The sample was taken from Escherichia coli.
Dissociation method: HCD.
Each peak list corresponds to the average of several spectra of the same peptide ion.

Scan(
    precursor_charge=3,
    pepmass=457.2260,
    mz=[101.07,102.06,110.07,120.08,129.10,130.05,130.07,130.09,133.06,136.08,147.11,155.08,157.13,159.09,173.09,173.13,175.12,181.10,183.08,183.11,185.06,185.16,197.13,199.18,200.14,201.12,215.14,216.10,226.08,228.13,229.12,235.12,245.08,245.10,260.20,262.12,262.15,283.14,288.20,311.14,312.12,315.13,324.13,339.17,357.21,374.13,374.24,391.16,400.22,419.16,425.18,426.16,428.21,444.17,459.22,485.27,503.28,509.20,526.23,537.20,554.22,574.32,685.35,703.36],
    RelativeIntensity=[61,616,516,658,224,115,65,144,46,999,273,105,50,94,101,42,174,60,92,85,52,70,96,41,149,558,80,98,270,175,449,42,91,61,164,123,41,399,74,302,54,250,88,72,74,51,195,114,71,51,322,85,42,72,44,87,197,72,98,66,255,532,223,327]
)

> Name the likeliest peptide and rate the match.
YFNELEAENIK (99%)

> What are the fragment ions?
immonium E	102.06
immonium F	120.08
y1-H2O	129.10
y1-NH3	130.09
immonium Y	136.08
y1	147.11
internal NI-CO	200.14
internal NI	228.13
y2	260.20
internal FN	262.12
a2	283.14
b2	311.14
internal AEN	315.13
y3-NH3	357.21
y3	374.24
internal FNE	391.16
b3	425.18
internal AENI	428.21
internal EAEN	444.17
y4-H2O	485.27
y4	503.28
a4	526.23
b4-NH3	537.20
b4	554.22
y5	574.32
y6-H2O	685.35
y6	703.36

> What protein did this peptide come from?
Glucosamine-6-phosphate deaminase (nagB, P0A759), residues 254 to 264.

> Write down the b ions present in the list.
b2, b3 and b4.

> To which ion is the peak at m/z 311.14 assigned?
m/z 311.14 is due to b2, that is, the first 2 residues (YF), charge 1+.